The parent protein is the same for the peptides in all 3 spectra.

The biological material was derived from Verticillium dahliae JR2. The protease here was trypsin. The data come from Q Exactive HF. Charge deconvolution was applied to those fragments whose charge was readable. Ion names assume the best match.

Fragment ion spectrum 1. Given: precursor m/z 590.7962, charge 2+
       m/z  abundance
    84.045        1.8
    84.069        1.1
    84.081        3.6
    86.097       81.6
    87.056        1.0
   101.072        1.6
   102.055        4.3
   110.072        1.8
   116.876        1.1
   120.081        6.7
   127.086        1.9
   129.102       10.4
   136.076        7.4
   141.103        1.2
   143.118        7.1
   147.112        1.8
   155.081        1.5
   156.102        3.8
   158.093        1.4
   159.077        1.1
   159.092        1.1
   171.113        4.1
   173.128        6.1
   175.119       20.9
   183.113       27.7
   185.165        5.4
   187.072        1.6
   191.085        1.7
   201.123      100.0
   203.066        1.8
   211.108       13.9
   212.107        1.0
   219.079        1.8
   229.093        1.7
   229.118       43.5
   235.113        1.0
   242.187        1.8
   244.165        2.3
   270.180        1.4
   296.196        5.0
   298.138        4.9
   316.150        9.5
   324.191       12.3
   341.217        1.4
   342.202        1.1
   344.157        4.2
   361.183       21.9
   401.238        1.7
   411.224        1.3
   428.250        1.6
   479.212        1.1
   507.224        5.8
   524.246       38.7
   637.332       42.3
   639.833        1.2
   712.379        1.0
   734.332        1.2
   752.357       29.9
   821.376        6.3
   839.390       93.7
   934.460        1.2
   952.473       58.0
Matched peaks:
  175.119 y1
  361.183 y3
  524.246 y4
  637.332 y5
  752.357 y6
  839.390 y7
  952.473 y8
  229.118 b2
  342.202 b3
  158.093 y1-NH3
  344.157 y3-NH3
  507.224 y4-NH3
  821.376 y7-H2O
  934.460 y8-H2O
  211.108 b2-H2O
  324.191 b3-H2O
  411.224 b4-H2O
  102.055 a1
  201.123 a2
  159.077 internal GE-CO
  187.072 internal GE
  203.066 internal SD
  298.138 internal ISD-H2O
  316.150 internal ISD
  479.212 internal SDLY
  84.045 imm E-H2O
  86.097 imm L/I
  136.076 imm Y
Peptide: EVISDLYGER
Confidence: very strong

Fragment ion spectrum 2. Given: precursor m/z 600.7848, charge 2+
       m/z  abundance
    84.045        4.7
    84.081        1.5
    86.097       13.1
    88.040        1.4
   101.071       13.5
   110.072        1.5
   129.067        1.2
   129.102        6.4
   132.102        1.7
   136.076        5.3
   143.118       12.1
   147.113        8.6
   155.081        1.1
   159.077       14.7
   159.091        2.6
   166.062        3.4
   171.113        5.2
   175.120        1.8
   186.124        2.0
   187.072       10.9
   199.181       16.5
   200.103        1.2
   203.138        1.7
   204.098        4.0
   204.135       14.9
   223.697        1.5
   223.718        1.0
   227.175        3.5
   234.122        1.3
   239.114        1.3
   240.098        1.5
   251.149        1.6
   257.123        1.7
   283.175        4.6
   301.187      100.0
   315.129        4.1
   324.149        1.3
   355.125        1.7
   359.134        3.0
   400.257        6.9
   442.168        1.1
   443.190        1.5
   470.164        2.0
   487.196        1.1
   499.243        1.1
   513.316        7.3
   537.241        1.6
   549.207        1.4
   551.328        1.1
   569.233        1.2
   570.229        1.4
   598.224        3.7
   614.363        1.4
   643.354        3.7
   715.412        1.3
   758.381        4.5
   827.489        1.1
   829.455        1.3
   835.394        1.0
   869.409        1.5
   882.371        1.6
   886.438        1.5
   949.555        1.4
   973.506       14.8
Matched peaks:
  147.113 y1
  204.135 y2
  301.187 y3
  400.257 y4
  643.354 y6
  758.381 y7
  886.438 y8
  187.072 b2
  315.129 b3
  443.190 b4
  129.102 y1-H2O
  186.124 y2-H2O
  283.175 y3-H2O
  869.409 y8-NH3
  499.243 y9-NH3^2+
  882.371 b8-H2O
  88.040 a1
  159.077 a2
  155.081 internal PG
  200.103 internal AQ
  257.123 internal QQ
  359.134 internal DGW
  487.196 internal QDGW
  84.045 imm Q-NH3
  84.081 imm K-NH3
  101.071 imm Q
  159.091 imm W
Peptide: DAQQDGWVPGK
Confidence: very strong

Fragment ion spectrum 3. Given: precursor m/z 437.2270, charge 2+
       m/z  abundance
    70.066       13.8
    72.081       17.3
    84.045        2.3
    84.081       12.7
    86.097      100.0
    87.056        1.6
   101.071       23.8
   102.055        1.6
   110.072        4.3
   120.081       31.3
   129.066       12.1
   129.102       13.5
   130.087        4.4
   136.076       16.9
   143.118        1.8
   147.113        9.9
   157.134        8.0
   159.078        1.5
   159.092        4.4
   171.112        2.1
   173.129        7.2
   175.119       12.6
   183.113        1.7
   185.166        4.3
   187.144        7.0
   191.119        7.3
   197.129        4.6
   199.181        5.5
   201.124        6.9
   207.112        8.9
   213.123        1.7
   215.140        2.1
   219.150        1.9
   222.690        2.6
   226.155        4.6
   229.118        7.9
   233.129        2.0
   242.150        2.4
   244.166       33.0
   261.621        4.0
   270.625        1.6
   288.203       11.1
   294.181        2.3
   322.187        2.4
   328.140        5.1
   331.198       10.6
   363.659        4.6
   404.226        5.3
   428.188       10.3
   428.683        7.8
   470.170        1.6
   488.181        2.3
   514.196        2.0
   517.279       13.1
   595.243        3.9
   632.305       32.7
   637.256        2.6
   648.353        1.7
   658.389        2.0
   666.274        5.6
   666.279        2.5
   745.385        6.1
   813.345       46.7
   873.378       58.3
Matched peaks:
  147.113 y1
  244.166 y2
  331.198 y3
  517.279 y4
  632.305 y5
  745.385 y6
  129.066 b2
  242.150 b3
  129.102 y1-H2O
  130.087 y1-NH3
  226.155 y2-H2O
  101.071 a2
  201.124 internal ID-CO
  229.118 internal ID
  70.066 imm P
  84.081 imm K-NH3
  86.097 imm L/I
  159.092 imm W
Peptide: GAIDWSPK
Confidence: very strong

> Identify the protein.
Ketol-acid reductoisomerase, mitochondrial (BJF96_g7234, A0A2J8BXJ1).

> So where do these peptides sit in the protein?
DAQQDGWVPGK (123-133), EVISDLYGER (258-267), GAIDWSPK (330-337).

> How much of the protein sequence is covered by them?
Sequence coverage is 7% (29 of 403 residues).